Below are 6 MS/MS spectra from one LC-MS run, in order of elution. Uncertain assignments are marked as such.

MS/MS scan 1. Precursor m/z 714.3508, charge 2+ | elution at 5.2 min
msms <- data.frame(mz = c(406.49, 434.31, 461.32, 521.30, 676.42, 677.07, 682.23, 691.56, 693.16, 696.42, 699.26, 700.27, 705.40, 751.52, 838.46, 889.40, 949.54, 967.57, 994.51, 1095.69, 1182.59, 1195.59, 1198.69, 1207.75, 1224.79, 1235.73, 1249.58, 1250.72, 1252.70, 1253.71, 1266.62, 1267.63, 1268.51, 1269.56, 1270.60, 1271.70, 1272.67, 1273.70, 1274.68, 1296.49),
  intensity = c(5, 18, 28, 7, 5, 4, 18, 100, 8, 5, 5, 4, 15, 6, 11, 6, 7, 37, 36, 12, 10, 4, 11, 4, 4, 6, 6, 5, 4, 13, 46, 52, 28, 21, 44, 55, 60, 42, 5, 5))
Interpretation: (tmtpro)-ESTTS(fo)EQSAR
Probability: 0.35
Alternatives: (tmtpro)-EST(fo)TSEQSAR - 0.25; (tmtpro)-ESTT(fo)SEQSAR - 0.25
Assigned peaks (first sequence): b6 967.57; y9 994.51; y4 461.32; b1 434.31; y6 or b4-H2O 705.40; b9 1253.71; b7 1095.69; b5 838.46; b8 1182.59; b6-H2O 949.54; b2 521.30; y8-H2O 889.40; b9-H2O 1235.73

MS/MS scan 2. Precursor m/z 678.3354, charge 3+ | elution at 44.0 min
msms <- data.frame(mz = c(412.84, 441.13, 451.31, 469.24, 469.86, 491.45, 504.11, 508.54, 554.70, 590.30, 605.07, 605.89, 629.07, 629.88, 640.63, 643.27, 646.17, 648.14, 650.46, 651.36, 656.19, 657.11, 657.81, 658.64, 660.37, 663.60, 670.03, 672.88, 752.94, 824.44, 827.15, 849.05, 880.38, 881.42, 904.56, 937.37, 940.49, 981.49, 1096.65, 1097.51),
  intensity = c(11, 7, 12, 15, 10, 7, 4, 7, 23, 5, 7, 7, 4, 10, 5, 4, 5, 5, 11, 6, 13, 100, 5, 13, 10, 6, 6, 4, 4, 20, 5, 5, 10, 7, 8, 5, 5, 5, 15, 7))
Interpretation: (tmtpro)-NNGYAIS(fo)TPTSEQYR
Probability: 0.35
Alternatives: none
Assigned peaks: b5 824.44; y9 1096.65; b6 2+ 469.24; b5 2+ 412.84; y7 880.38; y9 M+1 1097.51; y8 2+ 491.45; y8 981.49; b6 937.37; b3 590.30

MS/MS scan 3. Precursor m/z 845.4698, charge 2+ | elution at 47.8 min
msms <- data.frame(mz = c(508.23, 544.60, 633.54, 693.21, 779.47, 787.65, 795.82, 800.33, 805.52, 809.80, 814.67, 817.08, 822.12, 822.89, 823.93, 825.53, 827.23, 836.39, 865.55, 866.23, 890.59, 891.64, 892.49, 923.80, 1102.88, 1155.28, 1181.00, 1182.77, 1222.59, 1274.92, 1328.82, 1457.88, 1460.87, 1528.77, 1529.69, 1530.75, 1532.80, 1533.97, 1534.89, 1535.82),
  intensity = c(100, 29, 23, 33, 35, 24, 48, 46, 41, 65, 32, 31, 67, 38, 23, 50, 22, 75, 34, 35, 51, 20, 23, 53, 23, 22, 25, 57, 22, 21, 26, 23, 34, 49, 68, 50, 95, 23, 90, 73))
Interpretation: unidentified

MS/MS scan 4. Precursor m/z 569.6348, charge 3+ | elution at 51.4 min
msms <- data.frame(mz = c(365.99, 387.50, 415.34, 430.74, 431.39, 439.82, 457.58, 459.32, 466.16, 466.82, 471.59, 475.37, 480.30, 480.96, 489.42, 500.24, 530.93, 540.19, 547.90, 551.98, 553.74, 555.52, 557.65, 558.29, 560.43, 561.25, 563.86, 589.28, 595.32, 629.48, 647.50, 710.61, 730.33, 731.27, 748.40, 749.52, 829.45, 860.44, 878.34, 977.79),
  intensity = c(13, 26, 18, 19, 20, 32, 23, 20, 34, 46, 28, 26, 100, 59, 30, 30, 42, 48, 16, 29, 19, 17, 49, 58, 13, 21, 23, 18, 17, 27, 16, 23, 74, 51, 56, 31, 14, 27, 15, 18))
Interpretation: (tmtpro)-GLNSD(-h2o)SVTEETLR
Probability: 0.30
Alternatives: (tmtpro)-GLNS(-h2o)DSVTEETLR - 0.25; (tmtpro)-GLNSDSVT(-h2o)EETLR - 0.15; (tmtpro)-GLNSDS(-h2o)VTEETLR - 0.15
Assigned peaks (first sequence): b7 2+ 480.30; y6 748.40; b8 2+ 530.93; y6 M+1 749.52; y4-H2O 500.24; b6 860.44; b2 475.37; p-H2O 3+ 563.86; b11 2+ 710.61; a3 561.25; b6 2+ 430.74; b3 589.28; b9 2+ 595.32; y5 647.50

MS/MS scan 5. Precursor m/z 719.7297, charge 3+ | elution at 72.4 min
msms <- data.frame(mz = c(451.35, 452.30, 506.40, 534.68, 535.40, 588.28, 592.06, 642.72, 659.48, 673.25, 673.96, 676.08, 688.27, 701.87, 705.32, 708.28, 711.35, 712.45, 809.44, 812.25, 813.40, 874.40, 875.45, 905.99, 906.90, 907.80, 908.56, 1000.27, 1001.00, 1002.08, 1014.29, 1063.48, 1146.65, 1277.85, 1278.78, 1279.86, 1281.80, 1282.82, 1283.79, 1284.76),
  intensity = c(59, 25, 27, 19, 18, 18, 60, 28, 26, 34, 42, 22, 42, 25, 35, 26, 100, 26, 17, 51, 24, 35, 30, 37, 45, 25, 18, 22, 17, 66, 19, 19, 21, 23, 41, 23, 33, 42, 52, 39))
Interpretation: (tmtpro)-NVVAWHGNYTPYK(tmtpro)
Probability: 0.99
Alternatives: none
Calculated mass: 2156.1664 Da
Error: +0.4 ppm
Bonds covered: 8 of 12
Specificity: one end was not made by the enzyme
Order not shown by the fragments: N1-A4, P11-Y12
Assigned peaks: y3 711.35; b8 2+ 592.06; y1 451.35; y8 1283.79; y4 812.25; b4 688.27; y8 M+1 1284.76; b5 874.40; b9 2+ 673.25; y8 2+ 642.72; b6 2+ 506.40; y3 M+1 712.45; y1 M+1 452.30; y4 M+1 813.40; y7 1146.65; b7 2+ 534.68

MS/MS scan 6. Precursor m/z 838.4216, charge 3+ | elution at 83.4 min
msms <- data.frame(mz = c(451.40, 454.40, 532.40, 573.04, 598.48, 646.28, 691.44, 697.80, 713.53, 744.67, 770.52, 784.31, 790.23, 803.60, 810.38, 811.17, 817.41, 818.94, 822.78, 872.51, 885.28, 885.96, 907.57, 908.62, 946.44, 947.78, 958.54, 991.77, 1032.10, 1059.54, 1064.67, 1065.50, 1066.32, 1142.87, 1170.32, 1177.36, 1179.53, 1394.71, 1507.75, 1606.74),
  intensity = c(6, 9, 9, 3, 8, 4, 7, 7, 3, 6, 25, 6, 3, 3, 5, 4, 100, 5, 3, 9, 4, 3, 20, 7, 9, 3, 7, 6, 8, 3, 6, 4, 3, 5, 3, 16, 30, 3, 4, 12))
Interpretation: (tmtpro)-NLPDSDSEECLVHGDFK(tmtpro)
Probability: 0.99
Alternatives: none
Calculated mass: 2512.2401 Da
Error: +1.1 ppm
Bonds covered: 10 of 16
Order not shown by the fragments: N1-L2, P3-D6, S7-E9
Assigned peaks: y4 770.52; y5 907.57; b12 1606.74; b6 946.44; b13 2+ 872.51; b2 532.40; y5 2+ 454.40; b16 2+ 1032.10; y2 598.48; b15 2+ 958.54; y5 M+1 908.62; b10 2+ 697.80; y1 451.40; y15 2+ 991.77; y11 2+ 784.31; b11 1507.75; b9 2+ 646.28; y3 713.53; b10 1394.71; b8-H2O 2+ 573.04

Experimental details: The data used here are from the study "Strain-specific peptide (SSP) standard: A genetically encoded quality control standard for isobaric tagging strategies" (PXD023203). Organism(s): Mus musculus. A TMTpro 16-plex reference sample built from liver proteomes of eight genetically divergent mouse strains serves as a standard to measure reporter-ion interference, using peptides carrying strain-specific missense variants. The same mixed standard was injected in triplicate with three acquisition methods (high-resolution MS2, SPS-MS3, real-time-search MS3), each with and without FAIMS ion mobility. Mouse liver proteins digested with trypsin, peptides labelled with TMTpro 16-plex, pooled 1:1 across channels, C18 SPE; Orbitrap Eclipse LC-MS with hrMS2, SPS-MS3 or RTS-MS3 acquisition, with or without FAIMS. Experimental condition: material: liver; mixed channels: liver from 8 mouse strains (129S1/SvImJ, A/J, C57BL/6J, CAST/EiJ, NOD/ShiLtJ, NZO/HlLtJ, PWK/PhJ, WSB/EiJ). The sample was digested using trypsin. The peptide ions were fragmented by CID; the mass spectrometer was Orbitrap Eclipse. Fragment m/z values are accurate only to about 0.5.